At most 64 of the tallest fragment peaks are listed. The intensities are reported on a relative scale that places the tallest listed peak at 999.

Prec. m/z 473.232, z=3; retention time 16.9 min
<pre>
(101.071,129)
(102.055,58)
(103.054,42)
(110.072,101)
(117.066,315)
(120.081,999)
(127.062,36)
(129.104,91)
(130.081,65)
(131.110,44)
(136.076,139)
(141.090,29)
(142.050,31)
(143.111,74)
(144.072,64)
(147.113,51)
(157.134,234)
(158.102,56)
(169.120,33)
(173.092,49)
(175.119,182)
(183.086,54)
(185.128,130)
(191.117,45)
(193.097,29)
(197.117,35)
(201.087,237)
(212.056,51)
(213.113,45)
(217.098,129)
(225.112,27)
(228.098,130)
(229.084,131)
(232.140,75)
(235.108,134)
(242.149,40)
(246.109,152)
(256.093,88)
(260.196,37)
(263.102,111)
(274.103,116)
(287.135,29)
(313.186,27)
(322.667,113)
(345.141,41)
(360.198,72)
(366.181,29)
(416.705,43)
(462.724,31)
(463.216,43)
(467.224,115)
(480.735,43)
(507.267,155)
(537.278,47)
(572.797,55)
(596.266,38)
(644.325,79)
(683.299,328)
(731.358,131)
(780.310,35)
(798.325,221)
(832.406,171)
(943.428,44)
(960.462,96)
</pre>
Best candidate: (cam)-SEAIQTSHFQGR
Reliability: moderate
Other candidates: SE(cam)AIQTSHFQGR (very weak)
The fragments leave the site open.
Identified fragments (top candidate): 175.12 y1, 232.14 y2, 360.20 y3, 507.27 y4, 644.33 y5, 322.67 y5^2, 731.36 y6, 366.18 y6^2, 832.41 y7, 416.71 y7^2, 960.46 y8, 480.74 y8^2, 537.28 y9^2, 572.80 y10^2, 274.10 b2, 345.14 b3, 256.09 b2-18, 117.07 a1, 246.11 a2, 467.22 parent-18^3, 157.13 AI-28 internal, 173.09 EA-28 internal, 185.13 AI internal, 201.09 EA internal, 242.15 IQ internal, 313.19 AIQ internal, 101.07 immonium Q, 102.06 immonium E, 110.07 immonium H, 120.08 immonium F

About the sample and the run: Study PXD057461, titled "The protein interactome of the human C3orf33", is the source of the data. Derived from Homo sapiens. RIPA/IP buffer lysis, anti-Flag M2 magnetic bead pull-down, 3xFlag peptide elution, reduction, alkylation, trypsin digestion, C18 desalting; LC-MS/MS on Q Exactive. Sample conditions: strain: U2OS; material: cells; genotype: stable expression of 3xFlag-tagged C3orf33; treatment: anti-Flag affinity purification; medium: DMEM high glucose with 10% FBS; extract: anti-Flag bead eluate (3xFlag peptide competition). The digestion used trypsin. The mass spectrometer was Q Exactive.